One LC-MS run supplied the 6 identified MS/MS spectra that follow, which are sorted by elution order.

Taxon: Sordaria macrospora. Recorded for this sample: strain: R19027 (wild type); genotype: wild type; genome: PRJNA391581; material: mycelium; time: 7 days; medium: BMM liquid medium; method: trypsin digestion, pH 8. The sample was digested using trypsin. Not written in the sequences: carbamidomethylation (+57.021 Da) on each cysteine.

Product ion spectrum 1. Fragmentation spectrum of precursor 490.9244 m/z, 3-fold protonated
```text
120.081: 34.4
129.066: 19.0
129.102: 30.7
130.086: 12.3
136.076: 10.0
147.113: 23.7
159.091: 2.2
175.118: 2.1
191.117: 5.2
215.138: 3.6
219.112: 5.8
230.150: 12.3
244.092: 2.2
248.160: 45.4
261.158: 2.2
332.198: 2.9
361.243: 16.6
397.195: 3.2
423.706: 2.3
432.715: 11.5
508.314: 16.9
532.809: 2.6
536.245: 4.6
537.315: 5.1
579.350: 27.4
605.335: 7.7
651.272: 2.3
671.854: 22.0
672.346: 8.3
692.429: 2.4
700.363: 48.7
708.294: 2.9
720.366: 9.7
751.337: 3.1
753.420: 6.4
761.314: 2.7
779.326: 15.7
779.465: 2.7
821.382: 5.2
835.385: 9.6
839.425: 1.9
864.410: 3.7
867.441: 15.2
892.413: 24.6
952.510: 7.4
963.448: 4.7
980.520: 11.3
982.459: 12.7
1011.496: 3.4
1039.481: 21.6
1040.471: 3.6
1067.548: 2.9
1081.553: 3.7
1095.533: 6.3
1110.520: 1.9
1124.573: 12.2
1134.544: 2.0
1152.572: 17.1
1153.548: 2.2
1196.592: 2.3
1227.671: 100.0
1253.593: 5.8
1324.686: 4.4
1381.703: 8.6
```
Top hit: AGDYRESLAFLTK
Est. probability: 0.99
Calculated monoisotopic mass: 1469.7514 Da
Mass error: -0.0 ppm
Stretches of unproven order: R5-E6
Peak labels:
```text
120.081: 34.4 [imm(F)]
129.066: 19.0 [b(2)]
129.102: 30.7 [y(1)-18]
130.086: 12.3 [y(1)-17]
136.076: 10.0 [imm(Y)]
147.113: 23.7 [y(1)]
159.091: 2.2 [?]
175.118: 2.1 [?]
191.117: 5.2 [internal AF-28]
215.138: 3.6 [internal LT]
219.112: 5.8 [internal AF]
230.150: 12.3 [y(2)-18]
244.092: 2.2 [b(3)]
248.160: 45.4 [y(2)]
261.158: 2.2 [internal FL]
332.198: 2.9 [internal LAF]
361.243: 16.6 [y(3)]
397.195: 3.2 [?]
423.706: 2.3 [?]
432.715: 11.5 [?]
508.314: 16.9 [y(4)]
532.809: 2.6 [y(9)^2]
536.245: 4.6 [internal YRES]
537.315: 5.1 [?]
579.350: 27.4 [y(5)]
605.335: 7.7 [y(10)-18^2]
651.272: 2.3 [?]
671.854: 22.0 [y(11)^2]
672.346: 8.3 [?]
692.429: 2.4 [y(6)]
700.363: 48.7 [y(12)^2]
708.294: 2.9 [?]
720.366: 9.7 [?]
751.337: 3.1 [a(7)]
753.420: 6.4 [?]
761.314: 2.7 [b(7)-18]
779.326: 15.7 [b(7)]
779.465: 2.7 [y(7)]
821.382: 5.2 [?]
835.385: 9.6 [?]
839.425: 1.9 [?]
864.410: 3.7 [?]
867.441: 15.2 [?]
892.413: 24.6 [b(8)]
952.510: 7.4 [?]
963.448: 4.7 [b(9)]
980.520: 11.3 [?]
982.459: 12.7 [?]
1011.496: 3.4 [?]
1039.481: 21.6 [?]
1040.471: 3.6 [?]
1067.548: 2.9 [?]
1081.553: 3.7 [?]
1095.533: 6.3 [?]
1110.520: 1.9 [b(10)]
1124.573: 12.2 [?]
1134.544: 2.0 [?]
1152.572: 17.1 [?]
1153.548: 2.2 [?]
1196.592: 2.3 [?]
1227.671: 100.0 [y(10)]
1253.593: 5.8 [?]
1324.686: 4.4 [y(11)-18]
1381.703: 8.6 [y(12)-18]
```

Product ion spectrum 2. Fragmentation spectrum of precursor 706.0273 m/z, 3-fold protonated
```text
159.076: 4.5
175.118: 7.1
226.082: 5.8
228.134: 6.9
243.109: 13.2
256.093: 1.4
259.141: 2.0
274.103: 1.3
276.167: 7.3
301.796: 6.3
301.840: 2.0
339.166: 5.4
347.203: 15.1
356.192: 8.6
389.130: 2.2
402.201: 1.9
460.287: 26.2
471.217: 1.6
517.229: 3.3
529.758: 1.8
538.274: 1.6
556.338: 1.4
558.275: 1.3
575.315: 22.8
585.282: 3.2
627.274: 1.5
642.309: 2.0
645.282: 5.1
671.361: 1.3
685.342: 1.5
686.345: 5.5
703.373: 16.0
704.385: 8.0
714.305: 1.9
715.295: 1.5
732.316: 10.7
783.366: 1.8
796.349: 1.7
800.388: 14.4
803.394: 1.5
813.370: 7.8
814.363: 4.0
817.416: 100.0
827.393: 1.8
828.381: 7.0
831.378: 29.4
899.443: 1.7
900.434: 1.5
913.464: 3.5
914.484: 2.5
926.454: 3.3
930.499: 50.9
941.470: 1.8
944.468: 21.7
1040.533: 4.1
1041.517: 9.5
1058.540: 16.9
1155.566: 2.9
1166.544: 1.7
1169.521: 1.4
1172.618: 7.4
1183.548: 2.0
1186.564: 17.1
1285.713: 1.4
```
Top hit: ASDDKQSVLNQLNQDLATR
Est. probability: 0.99
Calculated monoisotopic mass: 2115.0556 Da
Mass error: +2.1 ppm
Stretches of unproven order: A1-S2
Peak labels:
```text
159.076: 4.5 [b(2)]
175.118: 7.1 [y(1)]
226.082: 5.8 [?]
228.134: 6.9 [internal LN]
243.109: 13.2 [internal NQ]
256.093: 1.4 [b(3)-18]
259.141: 2.0 [y(2)-17]
274.103: 1.3 [b(3)]
276.167: 7.3 [y(2)]
301.796: 6.3 [?]
301.840: 2.0 [?]
339.166: 5.4 [?]
347.203: 15.1 [y(3)]
356.192: 8.6 [internal LNQ]
389.130: 2.2 [b(4)]
402.201: 1.9 [?]
460.287: 26.2 [y(4)]
471.217: 1.6 [internal LNQD]
517.229: 3.3 [b(5)]
529.758: 1.8 [b(10)^2]
538.274: 1.6 [?]
556.338: 1.4 [?]
558.275: 1.3 [?]
575.315: 22.8 [y(5)]
585.282: 3.2 [?]
627.274: 1.5 [b(6)-18]
642.309: 2.0 [?]
645.282: 5.1 [b(6)]
671.361: 1.3 [?]
685.342: 1.5 [?]
686.345: 5.5 [y(6)-17]
703.373: 16.0 [y(6)]
704.385: 8.0 [?]
714.305: 1.9 [b(7)-18]
715.295: 1.5 [b(7)-17]
732.316: 10.7 [b(7)]
783.366: 1.8 [?]
796.349: 1.7 [?]
800.388: 14.4 [y(7)-17]
803.394: 1.5 [a(8)]
813.370: 7.8 [b(8)-18]
814.363: 4.0 [b(8)-17]
817.416: 100.0 [y(7)]
827.393: 1.8 [?]
828.381: 7.0 [?]
831.378: 29.4 [b(8)]
899.443: 1.7 [?]
900.434: 1.5 [?]
913.464: 3.5 [y(8)-17]
914.484: 2.5 [?]
926.454: 3.3 [b(9)-18]
930.499: 50.9 [y(8)]
941.470: 1.8 [?]
944.468: 21.7 [b(9)]
1040.533: 4.1 [?]
1041.517: 9.5 [?]
1058.540: 16.9 [p^2]
1155.566: 2.9 [y(10)-17]
1166.544: 1.7 [?]
1169.521: 1.4 [?]
1172.618: 7.4 [?]
1183.548: 2.0 [?]
1186.564: 17.1 [b(11)]
1285.713: 1.4 [?]
```

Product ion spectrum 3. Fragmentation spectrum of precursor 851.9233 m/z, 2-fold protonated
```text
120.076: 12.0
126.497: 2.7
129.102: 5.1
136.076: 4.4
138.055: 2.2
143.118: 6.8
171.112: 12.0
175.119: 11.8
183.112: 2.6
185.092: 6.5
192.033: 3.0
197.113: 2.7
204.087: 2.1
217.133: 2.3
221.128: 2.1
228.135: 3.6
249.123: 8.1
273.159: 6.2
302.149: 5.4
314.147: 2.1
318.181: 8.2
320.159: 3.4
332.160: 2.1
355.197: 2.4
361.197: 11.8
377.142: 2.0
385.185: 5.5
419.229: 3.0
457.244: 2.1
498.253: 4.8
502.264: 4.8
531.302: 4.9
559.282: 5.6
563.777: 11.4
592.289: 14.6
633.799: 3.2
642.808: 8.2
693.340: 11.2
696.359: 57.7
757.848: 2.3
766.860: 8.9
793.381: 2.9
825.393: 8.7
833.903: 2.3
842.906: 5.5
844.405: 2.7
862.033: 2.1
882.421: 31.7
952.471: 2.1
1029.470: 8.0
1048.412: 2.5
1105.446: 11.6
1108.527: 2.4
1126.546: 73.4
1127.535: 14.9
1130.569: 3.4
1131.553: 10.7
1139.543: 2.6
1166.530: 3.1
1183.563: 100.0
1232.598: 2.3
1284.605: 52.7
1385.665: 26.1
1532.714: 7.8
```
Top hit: VAFTTGPFGEPTHWR
Est. probability: 0.99
Calculated monoisotopic mass: 1701.8263 Da
Mass error: +3.3 ppm
Stretches of unproven order: V1-A2, P11-T12
Peak labels:
```text
120.076: 12.0 [?]
126.497: 2.7 [?]
129.102: 5.1 [?]
136.076: 4.4 [?]
138.055: 2.2 [?]
143.118: 6.8 [a(2)]
171.112: 12.0 [b(2)]
175.119: 11.8 [y(1)]
183.112: 2.6 [?]
185.092: 6.5 [?]
192.033: 3.0 [?]
197.113: 2.7 [?]
204.087: 2.1 [?]
217.133: 2.3 [?]
221.128: 2.1 [internal FT-28]
228.135: 3.6 [?]
249.123: 8.1 [internal FT]
273.159: 6.2 [?]
302.149: 5.4 [internal GPF]
314.147: 2.1 [?]
318.181: 8.2 [b(3)]
320.159: 3.4 [internal AFT]
332.160: 2.1 [?]
355.197: 2.4 [?]
361.197: 11.8 [y(2)]
377.142: 2.0 [?]
385.185: 5.5 [?]
419.229: 3.0 [b(4)]
457.244: 2.1 [?]
498.253: 4.8 [y(3)]
502.264: 4.8 [b(5)-18]
531.302: 4.9 [?]
559.282: 5.6 [b(6)-18]
563.777: 11.4 [y(9)^2]
592.289: 14.6 [y(10)^2]
633.799: 3.2 [y(11)-18^2]
642.808: 8.2 [y(11)^2]
693.340: 11.2 [y(12)^2]
696.359: 57.7 [y(5)]
757.848: 2.3 [y(13)-18^2]
766.860: 8.9 [y(13)^2]
793.381: 2.9 [y(14)-18^2]
825.393: 8.7 [y(6)]
833.903: 2.3 [?]
842.906: 5.5 [p-18^2]
844.405: 2.7 [?]
862.033: 2.1 [?]
882.421: 31.7 [y(7)]
952.471: 2.1 [?]
1029.470: 8.0 [y(8)]
1048.412: 2.5 [?]
1105.446: 11.6 [?]
1108.527: 2.4 [y(9)-18]
1126.546: 73.4 [y(9)]
1127.535: 14.9 [?]
1130.569: 3.4 [?]
1131.553: 10.7 [?]
1139.543: 2.6 [?]
1166.530: 3.1 [y(10)-17]
1183.563: 100.0 [y(10)]
1232.598: 2.3 [?]
1284.605: 52.7 [y(11)]
1385.665: 26.1 [y(12)]
1532.714: 7.8 [y(13)]
```

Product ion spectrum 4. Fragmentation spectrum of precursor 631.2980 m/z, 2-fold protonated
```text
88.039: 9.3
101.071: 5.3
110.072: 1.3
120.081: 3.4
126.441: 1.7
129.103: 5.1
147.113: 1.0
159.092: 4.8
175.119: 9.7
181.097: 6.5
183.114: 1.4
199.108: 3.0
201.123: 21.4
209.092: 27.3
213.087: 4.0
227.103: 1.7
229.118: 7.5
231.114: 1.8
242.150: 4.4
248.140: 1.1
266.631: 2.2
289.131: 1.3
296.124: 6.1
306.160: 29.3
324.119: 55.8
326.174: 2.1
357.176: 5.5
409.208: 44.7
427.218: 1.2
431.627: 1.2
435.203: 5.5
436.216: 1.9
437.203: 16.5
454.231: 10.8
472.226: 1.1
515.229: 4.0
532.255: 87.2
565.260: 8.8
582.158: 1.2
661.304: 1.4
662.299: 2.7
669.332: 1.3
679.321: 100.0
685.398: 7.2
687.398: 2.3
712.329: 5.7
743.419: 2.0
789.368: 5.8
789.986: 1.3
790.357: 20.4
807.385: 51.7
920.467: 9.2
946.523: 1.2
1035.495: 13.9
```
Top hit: EPDLQFPEMR
Est. probability: 0.99
Calculated monoisotopic mass: 1260.5809 Da
Mass error: +0.5 ppm
Stretches of unproven order: E1-P2
Peak labels:
```text
88.039: 9.3 [imm(D)]
101.071: 5.3 [imm(Q)]
110.072: 1.3 [?]
120.081: 3.4 [imm(F)]
126.441: 1.7 [?]
129.103: 5.1 [?]
147.113: 1.0 [?]
159.092: 4.8 [?]
175.119: 9.7 [y(1)]
181.097: 6.5 [?]
183.114: 1.4 [?]
199.108: 3.0 [a(2)]
201.123: 21.4 [internal DL-28]
209.092: 27.3 [b(2)-18]
213.087: 4.0 [internal PD]
227.103: 1.7 [b(2)]
229.118: 7.5 [internal DL]
231.114: 1.8 [?]
242.150: 4.4 [internal LQ]
248.140: 1.1 [?]
266.631: 2.2 [?]
289.131: 1.3 [y(2)-17]
296.124: 6.1 [?]
306.160: 29.3 [y(2)]
324.119: 55.8 [b(3)-18]
326.174: 2.1 [internal PDL]
357.176: 5.5 [internal DLQ]
409.208: 44.7 [?]
427.218: 1.2 [?]
431.627: 1.2 [?]
435.203: 5.5 [y(3)]
436.216: 1.9 [?]
437.203: 16.5 [b(4)-18]
454.231: 10.8 [internal PDLQ]
472.226: 1.1 [?]
515.229: 4.0 [y(4)-17]
532.255: 87.2 [y(4)]
565.260: 8.8 [b(5)-18]
582.158: 1.2 [?]
661.304: 1.4 [?]
662.299: 2.7 [y(5)-17]
669.332: 1.3 [?]
679.321: 100.0 [y(5)]
685.398: 7.2 [?]
687.398: 2.3 [?]
712.329: 5.7 [b(6)-18]
743.419: 2.0 [?]
789.368: 5.8 [y(6)-18]
789.986: 1.3 [?]
790.357: 20.4 [y(6)-17]
807.385: 51.7 [y(6)]
920.467: 9.2 [y(7)]
946.523: 1.2 [?]
1035.495: 13.9 [y(8)]
```

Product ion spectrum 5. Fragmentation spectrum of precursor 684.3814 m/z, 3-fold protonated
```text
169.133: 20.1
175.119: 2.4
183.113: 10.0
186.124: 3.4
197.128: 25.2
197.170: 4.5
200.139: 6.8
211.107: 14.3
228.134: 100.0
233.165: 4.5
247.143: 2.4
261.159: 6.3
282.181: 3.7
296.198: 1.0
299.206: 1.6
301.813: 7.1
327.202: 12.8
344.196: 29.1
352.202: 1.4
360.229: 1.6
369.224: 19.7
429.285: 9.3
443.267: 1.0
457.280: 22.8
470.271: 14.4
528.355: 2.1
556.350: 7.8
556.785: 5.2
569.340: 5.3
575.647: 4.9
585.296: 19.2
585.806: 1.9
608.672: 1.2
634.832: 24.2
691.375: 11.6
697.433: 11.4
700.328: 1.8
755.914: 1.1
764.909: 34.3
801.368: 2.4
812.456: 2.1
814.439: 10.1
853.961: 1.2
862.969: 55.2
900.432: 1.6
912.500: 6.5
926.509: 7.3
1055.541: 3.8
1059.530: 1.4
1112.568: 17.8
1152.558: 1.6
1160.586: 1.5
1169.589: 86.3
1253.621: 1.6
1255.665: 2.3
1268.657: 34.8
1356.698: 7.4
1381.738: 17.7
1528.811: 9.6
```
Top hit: LNVPVFLVGGENDKVTPPR
Est. probability: 0.99
Calculated monoisotopic mass: 2050.1211 Da
Mass error: +0.6 ppm
Stretches of unproven order: L1-N2
Peak labels:
```text
169.133: 20.1 [internal VP-28]
175.119: 2.4 [y(1)]
183.113: 10.0 [?]
186.124: 3.4 [?]
197.128: 25.2 [internal VP]
197.170: 4.5 [?]
200.139: 6.8 [a(2)]
211.107: 14.3 [b(2)-17]
228.134: 100.0 [b(2)]
233.165: 4.5 [internal FL-28]
247.143: 2.4 [internal VF]
261.159: 6.3 [internal FL]
282.181: 3.7 [?]
296.198: 1.0 [internal VPV]
299.206: 1.6 [a(3)]
301.813: 7.1 [?]
327.202: 12.8 [b(3)]
344.196: 29.1 [internal PVF]
352.202: 1.4 [?]
360.229: 1.6 [internal VFL]
369.224: 19.7 [y(3)]
429.285: 9.3 [?]
443.267: 1.0 [internal VPVF]
457.280: 22.8 [internal PVFL]
470.271: 14.4 [y(4)]
528.355: 2.1 [?]
556.350: 7.8 [internal PVFLV]
556.785: 5.2 [y(10)^2]
569.340: 5.3 [y(5)]
575.647: 4.9 [y(16)^3]
585.296: 19.2 [y(11)^2]
585.806: 1.9 [?]
608.672: 1.2 [y(17)^3]
634.832: 24.2 [y(12)^2]
691.375: 11.6 [y(13)^2]
697.433: 11.4 [y(6)]
700.328: 1.8 [?]
755.914: 1.1 [?]
764.909: 34.3 [y(14)^2]
801.368: 2.4 [?]
812.456: 2.1 [y(7)]
814.439: 10.1 [y(15)^2]
853.961: 1.2 [y(16)-18^2]
862.969: 55.2 [y(16)^2]
900.432: 1.6 [?]
912.500: 6.5 [y(17)^2]
926.509: 7.3 [y(8)]
1055.541: 3.8 [y(9)]
1059.530: 1.4 [?]
1112.568: 17.8 [y(10)]
1152.558: 1.6 [y(11)-17]
1160.586: 1.5 [?]
1169.589: 86.3 [y(11)]
1253.621: 1.6 [?]
1255.665: 2.3 [?]
1268.657: 34.8 [y(12)]
1356.698: 7.4 [?]
1381.738: 17.7 [y(13)]
1528.811: 9.6 [y(14)]
```

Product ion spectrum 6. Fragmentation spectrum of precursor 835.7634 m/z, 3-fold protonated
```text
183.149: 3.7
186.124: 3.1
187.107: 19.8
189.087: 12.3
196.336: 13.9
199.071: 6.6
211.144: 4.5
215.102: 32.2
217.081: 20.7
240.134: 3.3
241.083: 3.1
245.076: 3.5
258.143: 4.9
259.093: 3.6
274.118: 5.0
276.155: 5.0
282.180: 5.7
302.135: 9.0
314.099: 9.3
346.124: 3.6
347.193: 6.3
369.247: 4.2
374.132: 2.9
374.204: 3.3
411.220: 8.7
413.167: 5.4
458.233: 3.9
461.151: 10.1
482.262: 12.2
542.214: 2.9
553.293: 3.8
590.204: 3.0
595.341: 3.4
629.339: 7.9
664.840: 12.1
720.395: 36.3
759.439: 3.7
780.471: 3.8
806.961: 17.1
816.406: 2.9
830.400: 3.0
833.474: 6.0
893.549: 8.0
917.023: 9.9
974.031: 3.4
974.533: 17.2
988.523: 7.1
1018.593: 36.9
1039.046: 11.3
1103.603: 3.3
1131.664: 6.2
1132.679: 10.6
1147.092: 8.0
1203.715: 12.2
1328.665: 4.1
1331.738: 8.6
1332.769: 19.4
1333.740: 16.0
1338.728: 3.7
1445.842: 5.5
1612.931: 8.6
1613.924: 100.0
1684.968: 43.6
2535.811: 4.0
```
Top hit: VDSEEDFAPAIEALGKLPLYAEK
Est. probability: 0.90
Calculated monoisotopic mass: 2504.2686 Da
Mass error: -0.1 ppm
Stretches of unproven order: V1-D2, E4-A8, P9-I11, E12-A13, G15-K16, P18-Y20, E22-K23
Peak labels:
```text
183.149: 3.7 [?]
186.124: 3.1 [?]
187.107: 19.8 [a(2)]
189.087: 12.3 [?]
196.336: 13.9 [?]
199.071: 6.6 [?]
211.144: 4.5 [?]
215.102: 32.2 [b(2)]
217.081: 20.7 [?]
240.134: 3.3 [internal APA]
241.083: 3.1 [?]
245.076: 3.5 [?]
258.143: 4.9 [y(2)-18]
259.093: 3.6 [?]
274.118: 5.0 [?]
276.155: 5.0 [y(2)]
282.180: 5.7 [internal PAI]
302.135: 9.0 [b(3)]
314.099: 9.3 [?]
346.124: 3.6 [internal SEE]
347.193: 6.3 [y(3)]
369.247: 4.2 [?]
374.132: 2.9 [?]
374.204: 3.3 [internal PLY]
411.220: 8.7 [internal PAIE]
413.167: 5.4 [b(4)-18]
458.233: 3.9 [?]
461.151: 10.1 [internal DSEE]
482.262: 12.2 [internal PAIEA]
542.214: 2.9 [b(5)-18]
553.293: 3.8 [?]
590.204: 3.0 [?]
595.341: 3.4 [internal PAIEAL]
629.339: 7.9 [?]
664.840: 12.1 [?]
720.395: 36.3 [y(6)]
759.439: 3.7 [?]
780.471: 3.8 [?]
806.961: 17.1 [y(15)^2]
816.406: 2.9 [?]
830.400: 3.0 [?]
833.474: 6.0 [y(7)]
893.549: 8.0 [?]
917.023: 9.9 [?]
974.031: 3.4 [?]
974.533: 17.2 [?]
988.523: 7.1 [?]
1018.593: 36.9 [y(9)]
1039.046: 11.3 [?]
1103.603: 3.3 [?]
1131.664: 6.2 [y(10)]
1132.679: 10.6 [?]
1147.092: 8.0 [?]
1203.715: 12.2 [?]
1328.665: 4.1 [?]
1331.738: 8.6 [y(12)]
1332.769: 19.4 [?]
1333.740: 16.0 [?]
1338.728: 3.7 [?]
1445.842: 5.5 [?]
1612.931: 8.6 [y(15)]
1613.924: 100.0 [?]
1684.968: 43.6 [?]
2535.811: 4.0 [?]
```